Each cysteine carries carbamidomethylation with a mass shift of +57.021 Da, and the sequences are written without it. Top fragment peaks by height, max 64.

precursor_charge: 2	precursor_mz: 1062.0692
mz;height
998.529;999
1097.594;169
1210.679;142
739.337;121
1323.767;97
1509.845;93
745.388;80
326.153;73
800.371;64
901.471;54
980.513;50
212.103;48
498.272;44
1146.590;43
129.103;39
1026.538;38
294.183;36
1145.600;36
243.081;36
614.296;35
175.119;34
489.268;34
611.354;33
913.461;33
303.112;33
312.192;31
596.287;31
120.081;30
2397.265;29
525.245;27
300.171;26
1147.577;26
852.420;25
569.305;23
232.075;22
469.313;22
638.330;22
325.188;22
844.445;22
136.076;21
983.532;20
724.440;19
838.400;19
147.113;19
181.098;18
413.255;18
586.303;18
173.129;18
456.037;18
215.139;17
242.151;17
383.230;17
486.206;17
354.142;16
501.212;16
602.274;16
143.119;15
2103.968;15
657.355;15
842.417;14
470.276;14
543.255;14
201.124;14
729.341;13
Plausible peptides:
  ACAPTLWILVPGVGAQGGDLK 0.99
Molecular formula: C96H155N25O27S; Precursor mass error: -0.3 ppm; Backbone bonds with an ion: 13 of 20; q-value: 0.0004; Protein: Orotidine 5'-phosphate decarboxylase (Tb05.6E7.750, Q57U85); Species: Trypanosoma brucei; Observed mass: 2122.124 Da; Residues the ladder does not order: A1-C2, P4-T5, G14-Q16, G17-L20
Peak annotations:
* 998.529 = y11+
* 1097.594 = y12+
* 1210.679 = y13+
* 1323.767 = y14+
* 1509.845 = y15+
* 745.388 = y8+
* 800.371 = b7+
* 901.471 = y10+
* 980.513 = y11-H2O+
* 498.272 = int(PTLW)
* 129.103 = y1-H2O+
* 1026.538 = b9+
* 294.183 = int(PTL-H2O)
* 614.296 = b6+
* 489.268 = y5+
* 611.354 = int(PTLWI)
* 913.461 = b8+
* 303.112 = b3+
* 312.192 = int(PTL)
* 596.287 = b6-H2O+
* 300.171 = int(LW)
* 232.075 = b2+
* 844.445 = y9+
* 724.440 = int(PTLWIL)
* 147.113 = y1+
* 413.255 = int(LWI)
* 586.303 = a6+
* 215.139 = int(TL)
* 383.230 = int(APTL)
* 501.212 = b5+

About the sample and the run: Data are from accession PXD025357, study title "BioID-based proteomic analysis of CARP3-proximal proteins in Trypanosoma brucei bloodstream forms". organism=Trypanosoma brucei. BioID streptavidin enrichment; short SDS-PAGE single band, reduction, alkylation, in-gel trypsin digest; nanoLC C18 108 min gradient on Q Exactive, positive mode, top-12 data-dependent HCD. Sample details: material: cells; time: bloodstream form. Enzyme used for proteolysis: trypsin. Analysis was carried out on Q Exactive. Where isotope peaks gave a fragment's charge, it was converted to its singly charged m/z.